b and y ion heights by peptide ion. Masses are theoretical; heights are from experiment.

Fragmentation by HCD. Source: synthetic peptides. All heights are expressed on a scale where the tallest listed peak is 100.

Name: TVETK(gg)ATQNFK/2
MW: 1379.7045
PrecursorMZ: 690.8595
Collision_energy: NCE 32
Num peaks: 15
147.113 28 y1
201.123 73 b2
294.181 18 y2
330.166 23 b3
408.224 23 y3
475.756 16 y7^2
526.280 30 y8^2
536.283 9 y4
544.273 13 b9^2
590.801 11 y9^2
637.330 57 y5
708.367 100 y6
950.505 43 y7
1051.553 58 y8
1180.596 92 y9

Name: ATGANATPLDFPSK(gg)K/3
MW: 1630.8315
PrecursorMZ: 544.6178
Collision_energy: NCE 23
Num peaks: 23
147.113 7 y1
173.092 14 b2
230.114 3 b3
287.171 43 y4^2
301.151 3 b4
360.706 20 y5^2
415.194 8 b5
476.283 10 y3
486.231 9 b6
523.287 33 y8^2
573.336 100 y4
573.811 13 y9^2
587.278 17 b7
609.330 5 y10^2
684.331 12 b8
701.870 7 y12^2
720.404 20 y5
730.381 31 y13^2
797.415 6 b9
835.431 25 y6
912.442 47 b10
1045.568 20 y8
1059.510 8 b11

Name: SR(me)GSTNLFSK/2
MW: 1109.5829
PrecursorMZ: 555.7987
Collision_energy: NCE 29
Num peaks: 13
147.113 29 y1
234.145 79 y2
365.696 15 b7^2
381.213 40 y3
439.230 4 b8^2
482.746 10 b9^2
494.297 5 y4
503.257 3 b5
617.300 46 b6
730.384 100 b7
853.441 10 y8
877.453 93 b8
964.485 35 b9

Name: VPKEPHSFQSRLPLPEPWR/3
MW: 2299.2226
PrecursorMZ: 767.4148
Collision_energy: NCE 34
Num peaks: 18
175.119 44 y1
197.128 12 b2
325.223 12 b3
454.266 29 b4
458.251 46 y3
625.854 2 y10^2
647.339 2 b11^2
684.346 17 y5
689.883 5 y11^2
763.417 7 y12^2
806.933 24 y13^2
875.463 7 y14^2
894.483 20 y7
923.989 100 y15^2
988.510 22 y16^2
1007.567 5 y8
1052.558 12 y17^2
1137.569 7 b10